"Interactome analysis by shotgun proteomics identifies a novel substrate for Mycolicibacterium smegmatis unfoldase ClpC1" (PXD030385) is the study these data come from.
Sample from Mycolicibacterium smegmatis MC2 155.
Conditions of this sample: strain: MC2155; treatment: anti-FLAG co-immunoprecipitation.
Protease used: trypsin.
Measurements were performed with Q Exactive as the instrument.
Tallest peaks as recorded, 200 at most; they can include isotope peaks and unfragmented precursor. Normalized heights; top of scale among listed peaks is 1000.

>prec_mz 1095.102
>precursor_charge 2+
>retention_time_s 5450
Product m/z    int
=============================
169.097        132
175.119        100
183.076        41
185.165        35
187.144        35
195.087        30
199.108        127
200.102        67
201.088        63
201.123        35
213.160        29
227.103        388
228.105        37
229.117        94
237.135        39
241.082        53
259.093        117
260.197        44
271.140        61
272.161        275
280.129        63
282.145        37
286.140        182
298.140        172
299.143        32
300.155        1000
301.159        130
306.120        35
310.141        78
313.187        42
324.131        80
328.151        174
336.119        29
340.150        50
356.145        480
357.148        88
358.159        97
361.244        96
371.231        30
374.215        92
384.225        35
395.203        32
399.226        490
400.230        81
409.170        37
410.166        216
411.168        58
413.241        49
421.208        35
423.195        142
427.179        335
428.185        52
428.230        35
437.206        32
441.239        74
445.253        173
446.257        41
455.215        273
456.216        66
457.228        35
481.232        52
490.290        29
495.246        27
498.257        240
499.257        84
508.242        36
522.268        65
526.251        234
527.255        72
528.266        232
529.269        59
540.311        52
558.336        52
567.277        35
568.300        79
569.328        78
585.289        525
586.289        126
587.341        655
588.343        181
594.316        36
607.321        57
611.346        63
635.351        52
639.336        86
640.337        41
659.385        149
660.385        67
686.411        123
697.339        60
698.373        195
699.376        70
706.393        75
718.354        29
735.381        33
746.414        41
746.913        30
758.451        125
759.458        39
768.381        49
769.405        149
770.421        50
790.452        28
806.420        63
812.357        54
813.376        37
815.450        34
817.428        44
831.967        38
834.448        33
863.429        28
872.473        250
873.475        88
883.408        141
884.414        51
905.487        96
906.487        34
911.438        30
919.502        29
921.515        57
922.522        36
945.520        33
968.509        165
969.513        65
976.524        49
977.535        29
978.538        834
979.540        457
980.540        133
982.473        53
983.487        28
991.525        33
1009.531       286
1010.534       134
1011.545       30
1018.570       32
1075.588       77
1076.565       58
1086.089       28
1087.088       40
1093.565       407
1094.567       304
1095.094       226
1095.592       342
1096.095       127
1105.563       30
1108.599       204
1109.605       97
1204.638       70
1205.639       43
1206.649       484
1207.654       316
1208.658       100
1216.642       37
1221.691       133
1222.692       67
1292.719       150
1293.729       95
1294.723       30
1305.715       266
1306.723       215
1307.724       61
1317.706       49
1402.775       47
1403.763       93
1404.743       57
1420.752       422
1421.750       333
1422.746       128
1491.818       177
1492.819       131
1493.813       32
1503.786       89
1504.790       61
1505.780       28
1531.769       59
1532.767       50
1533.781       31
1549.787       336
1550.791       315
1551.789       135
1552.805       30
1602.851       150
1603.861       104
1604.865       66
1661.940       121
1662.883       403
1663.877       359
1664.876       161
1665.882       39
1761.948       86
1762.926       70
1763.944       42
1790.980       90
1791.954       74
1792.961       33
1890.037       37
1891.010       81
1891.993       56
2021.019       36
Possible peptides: {"[Formyl]-TAVVEGLAQAIVHGEVPETLK": 0.90}
Share of listed intensity explained: 45%
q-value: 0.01
Protein: ATP-dependent Clp protease ATP-binding subunit ClpC1 (clpC1, A0R574)
Residues: 223-243
Observed mass: 2188.189 Da
Order not shown by the fragments: T1-A2, L20-K21
Identified fragments: 183.076 (b2-H2O), 185.165 (internal IV-CO), 195.087 (internal HG), 199.108 (internal PE-CO), 200.102 (internal AQ), 201.088 (b2), 201.123 (internal VE-CO), 213.160 (internal IV), 227.103 (internal PE), 228.105 (internal PE isotope), 229.117 (internal VE), 237.135 (internal VH), 260.197 (y2), 271.140 (internal AQA), 272.161 (a3), 282.145 (b3-H2O), 286.140 (internal VEG), 300.155 (b3), 301.159 (b3 isotope), 306.120 (internal HGE-H2O), 310.141 (internal PET-H2O), 313.187 (internal LAQ), 324.131 (internal HGE), 328.151 (internal PET), 361.244 (y3), 371.231 (a4), 384.225 (internal LAQA), 399.226 (b4), 400.230 (b4 isotope), 455.215 (internal EVPE), 456.216 (internal EVPE isotope), 490.290 (y4), 528.266 (b5), 529.269 (b5 isotope), 567.277 (b6-H2O), 569.328 (y5-H2O), 585.289 (b6), 586.289 (b6 isotope), 587.341 (y5), 588.343 (y5 isotope), 611.346 (y11++), 686.411 (y6), 698.373 (b7), 699.376 (b7 isotope), 746.414 (y14++), 746.913 (y14++ isotope), 769.405 (b8), 815.450 (y7), 872.473 (y8), 873.475 (y8 isotope), 945.520 (y18++), 968.509 (b10), 969.513 (b10 isotope), 991.525 (y9-H2O), 1009.531 (y9), 1010.534 (y9 isotope), 1011.545 (y9 2nd isotope), 1086.089 (p-H2O++), 1095.094 (p++), 1095.592 (p++ isotope), 1096.095 (p++ 2nd isotope), 1108.599 (y10), 1109.605 (y10 isotope), 1221.691 (y11), 1222.692 (y11 isotope), 1292.719 (y12), 1293.729 (y12 isotope), 1294.723 (y12 2nd isotope), 1317.706 (b13), 1402.775 (y13-H2O), 1403.763 (y13-NH3), 1491.818 (y14), 1492.819 (y14 isotope), 1493.813 (y14 2nd isotope), 1503.786 (b15), 1504.790 (b15 isotope), 1505.780 (b15 2nd isotope), 1602.851 (b16), 1603.861 (b16 isotope), 1604.865 (b16 2nd isotope), 1661.940 (y16), 1790.980 (y17), 1890.037 (y18)